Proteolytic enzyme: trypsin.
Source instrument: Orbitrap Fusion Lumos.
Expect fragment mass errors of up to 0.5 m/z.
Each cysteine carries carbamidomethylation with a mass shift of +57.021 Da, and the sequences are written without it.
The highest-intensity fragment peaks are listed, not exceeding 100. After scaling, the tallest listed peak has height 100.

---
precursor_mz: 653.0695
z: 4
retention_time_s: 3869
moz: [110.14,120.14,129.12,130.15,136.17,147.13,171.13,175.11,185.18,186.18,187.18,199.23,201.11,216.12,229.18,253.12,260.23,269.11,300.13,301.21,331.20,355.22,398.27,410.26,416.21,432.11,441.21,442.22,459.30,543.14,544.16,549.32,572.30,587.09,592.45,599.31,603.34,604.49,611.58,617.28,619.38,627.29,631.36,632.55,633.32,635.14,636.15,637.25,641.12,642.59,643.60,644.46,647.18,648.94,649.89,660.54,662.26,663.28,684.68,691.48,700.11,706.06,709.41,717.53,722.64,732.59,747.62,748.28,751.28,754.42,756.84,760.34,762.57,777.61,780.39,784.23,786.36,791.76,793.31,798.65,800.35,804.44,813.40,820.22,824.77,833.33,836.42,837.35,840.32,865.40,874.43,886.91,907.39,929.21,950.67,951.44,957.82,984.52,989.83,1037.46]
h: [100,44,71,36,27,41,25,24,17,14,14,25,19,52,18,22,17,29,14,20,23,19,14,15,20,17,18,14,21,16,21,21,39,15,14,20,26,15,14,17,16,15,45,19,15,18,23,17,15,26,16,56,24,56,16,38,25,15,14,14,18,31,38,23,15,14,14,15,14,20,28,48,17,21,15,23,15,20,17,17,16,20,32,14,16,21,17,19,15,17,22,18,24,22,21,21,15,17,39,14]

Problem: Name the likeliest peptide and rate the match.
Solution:
  TNYDHPNAM[Oxidation]DHSLLFQHLQALK (99%)

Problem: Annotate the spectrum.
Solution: 110.14 immonium H, 120.14 immonium F, 129.12 y1-H2O, 136.17 immonium Y, 147.13 y1, 216.12 b2, 260.23 y2, 331.20 y3, 459.30 y4, 572.30 y5, 631.36 b5, 632.55 b5 iso1, 660.54 y17+++, 691.48 y6-H2O or b12-H2O++, 706.06 y18+++, 709.41 y6, 756.84 b13++, 760.34 b19+++, 813.40 b14++, 886.91 b15++, 984.52 y8, 989.83 y17++

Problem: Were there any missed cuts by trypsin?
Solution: No missed sites.

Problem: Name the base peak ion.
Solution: The annotation at m/z 110.14 is immonium H, which stands for the immonium ion of histidine.

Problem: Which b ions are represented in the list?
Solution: b2, b5, b13, b14, b15 and b19.

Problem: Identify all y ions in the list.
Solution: y1, y2, y3, y4, y5, y6, y8, y17 and y18.